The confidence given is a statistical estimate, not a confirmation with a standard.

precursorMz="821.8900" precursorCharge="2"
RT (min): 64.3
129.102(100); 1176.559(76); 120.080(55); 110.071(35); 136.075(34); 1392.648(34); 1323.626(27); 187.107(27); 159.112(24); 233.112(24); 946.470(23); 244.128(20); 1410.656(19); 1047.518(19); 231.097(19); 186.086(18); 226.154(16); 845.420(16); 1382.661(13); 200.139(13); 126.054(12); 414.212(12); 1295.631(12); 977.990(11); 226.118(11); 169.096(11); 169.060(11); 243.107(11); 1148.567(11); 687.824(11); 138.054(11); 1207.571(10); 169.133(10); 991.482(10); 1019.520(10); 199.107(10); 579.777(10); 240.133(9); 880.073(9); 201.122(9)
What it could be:
1) GQGVFREATTEFSVD | near certain
Mods: none | Molecular formula: C71H107N19O26 | Bond coverage: 8 of 14 | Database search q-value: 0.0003 | Neutral mass: 1641.765 Da | Order not shown by the fragments: G1-Q2, V4-A8, V14-D15
Ions assigned: {"b11": 1176.559, "imm(F)": 120.080, "b13-H2O": 1392.648, "b12": 1323.626, "SV internal": 187.107, "SV-CO internal": 159.112, "y2": 233.112, "b9": 946.470, "b13": 1410.656, "b10": 1047.518, "TE internal": 231.097, "b2": 186.086, "b8": 845.420, "y12-H2O": 1382.661, "b8-H2O^2": 414.212, "a12": 1295.631, "SV-H2O internal": 169.096, "b2-NH3": 169.060, "b3": 243.107, "a11": 1148.567, "a10": 1019.520, "b11-H2O^2": 579.777}

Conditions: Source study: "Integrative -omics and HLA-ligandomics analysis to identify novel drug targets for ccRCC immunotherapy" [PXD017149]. In terms of species, the sample is from Homo sapiens. Keep in mind that nobody digested this sample with a protease before measuring it. Note that the data were acquired on LTQ Orbitrap with HCD fragmentation.